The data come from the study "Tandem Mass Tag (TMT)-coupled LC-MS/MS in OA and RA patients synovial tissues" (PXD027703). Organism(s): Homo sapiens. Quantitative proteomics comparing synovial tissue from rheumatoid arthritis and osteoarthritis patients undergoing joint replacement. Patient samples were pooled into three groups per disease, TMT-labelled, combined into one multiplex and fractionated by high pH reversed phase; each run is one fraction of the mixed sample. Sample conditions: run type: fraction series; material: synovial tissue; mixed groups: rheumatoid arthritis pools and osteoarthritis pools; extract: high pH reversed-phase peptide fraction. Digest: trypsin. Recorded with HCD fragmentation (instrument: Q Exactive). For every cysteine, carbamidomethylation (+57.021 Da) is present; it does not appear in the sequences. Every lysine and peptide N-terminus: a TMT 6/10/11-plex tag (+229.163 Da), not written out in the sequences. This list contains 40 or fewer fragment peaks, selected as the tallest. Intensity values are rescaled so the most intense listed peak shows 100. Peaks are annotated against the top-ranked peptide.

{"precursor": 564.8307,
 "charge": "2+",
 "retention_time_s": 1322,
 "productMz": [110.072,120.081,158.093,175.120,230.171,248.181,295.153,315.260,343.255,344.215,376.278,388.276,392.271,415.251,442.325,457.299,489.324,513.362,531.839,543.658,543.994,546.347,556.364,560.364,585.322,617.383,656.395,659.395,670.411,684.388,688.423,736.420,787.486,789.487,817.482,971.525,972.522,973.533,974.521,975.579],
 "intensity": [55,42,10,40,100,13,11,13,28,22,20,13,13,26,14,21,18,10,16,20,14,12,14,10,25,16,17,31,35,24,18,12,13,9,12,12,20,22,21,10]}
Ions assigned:
175.120,y1
344.215,b1
457.299,b2
556.364,b3
670.411,b4
817.482,b5
158.093,y1-NH3
295.153,y2-NH3
789.487,a5
110.072,imm H
120.081,imm F
230.171,cleaved tag
Peptide call: NLVNFHR (prob. 0.99)
Formula: C48[13C]4H82N15[15N]O12; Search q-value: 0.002; Protein: Phospholipase A2, membrane associated (PLA2G2A, P14555); Organism: Homo sapiens; Order not shown by the fragments: none